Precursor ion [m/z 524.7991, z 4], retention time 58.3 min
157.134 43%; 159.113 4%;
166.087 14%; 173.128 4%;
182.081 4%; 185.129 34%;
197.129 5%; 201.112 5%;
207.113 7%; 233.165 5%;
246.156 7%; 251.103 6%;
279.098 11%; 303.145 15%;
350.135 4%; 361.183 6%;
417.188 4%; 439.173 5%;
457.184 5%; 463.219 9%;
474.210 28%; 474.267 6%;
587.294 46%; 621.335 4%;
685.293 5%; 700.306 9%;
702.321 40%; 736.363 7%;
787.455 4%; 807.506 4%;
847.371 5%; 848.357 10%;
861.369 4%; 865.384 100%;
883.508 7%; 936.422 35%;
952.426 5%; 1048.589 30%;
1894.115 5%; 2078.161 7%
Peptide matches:
1. DSFKLQTKEFQVLKSLGK (prob. 0.60)
Precursor neutral mass: 2095.167 Da
Identified fragments: y3++ at 159.113 | b3 at 350.135 | precursor++ at 1048.589 | y16 at 1894.115
Looks chimeric with: LAYDIGNHF (2+, m/z 525.26): y1 at 166.087 | b2 at 185.129 | y2 at 303.145 | y3 at 417.188 | b4 at 463.219 | y4 at 474.210 | y5 at 587.294 | y6 at 702.321 | y7 at 865.384 | y8 at 936.422

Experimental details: Organisms in this study: Homo sapiens and Human immunodeficiency virus 1. Sample conditions: strain: CD4.221-C*12:02; material: B lymphoblastoid cells; treatment: HIV-1 NL4-3 PolV472A infection; genotype: virus Pol V472A mutant; time: 3 days post infection; extract: HLA class I peptides (W6/32 immunoprecipitation); fraction: even fraction pool. The workflow contained no protease digestion step. Acquisition instrument: Q Exactive HF.